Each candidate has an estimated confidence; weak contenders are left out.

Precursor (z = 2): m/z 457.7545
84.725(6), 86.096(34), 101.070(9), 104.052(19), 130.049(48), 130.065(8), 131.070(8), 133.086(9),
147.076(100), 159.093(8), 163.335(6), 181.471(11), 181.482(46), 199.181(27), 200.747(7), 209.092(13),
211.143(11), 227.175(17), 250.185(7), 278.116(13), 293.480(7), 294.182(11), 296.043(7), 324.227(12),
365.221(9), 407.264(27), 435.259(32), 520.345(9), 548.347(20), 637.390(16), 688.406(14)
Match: EPLIIAMQ (55%)
Observed mass: 913.494 Da
Fragment ions:
84.725(6) = ?, 86.096(34) = imm(L/I), 101.070(9) = imm(Q), 104.052(19) = imm(M), 130.049(48) = y1-NH3, 130.065(8) = ?, 131.070(8) = ?, 133.086(9) = ?,
147.076(100) = y1, 159.093(8) = ?, 163.335(6) = ?, 181.471(11) = ?, 181.482(46) = ?, 199.181(27) = int. LI-CO, 200.747(7) = ?, 209.092(13) = b2-H2O,
211.143(11) = int. PL, 227.175(17) = int. LI, 250.185(7) = ?, 278.116(13) = y2, 293.480(7) = ?, 294.182(11) = ?, 296.043(7) = ?, 324.227(12) = int. PLI,
365.221(9) = ?, 407.264(27) = ?, 435.259(32) = b4-H2O, 520.345(9) = ?, 548.347(20) = b5-H2O, 637.390(16) = b6, 688.406(14) = y6

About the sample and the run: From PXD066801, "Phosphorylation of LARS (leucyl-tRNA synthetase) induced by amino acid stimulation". The sample comes from Homo sapiens. The study asks which post-translational modifications leucyl-tRNA synthetase (LARS) acquires when cells are stimulated with amino acids, linked to its lysosomal, mTORC1-activating role. FLAG-tagged LARS expressed in HEK293T cells was affinity-purified after 24 h amino acid starvation or after 1 h amino acid restimulation, and the LARS gel band was analysed for phosphorylation. Sample conditions: strain: HEK293T; material: cells; genotype: overexpression of FLAG-tagged LARS; extract: anti-FLAG affinity purification, in-gel digest of LARS band. Proteolysis was carried out with trypsin. Tandem mass spectra were obtained on Orbitrap Eclipse.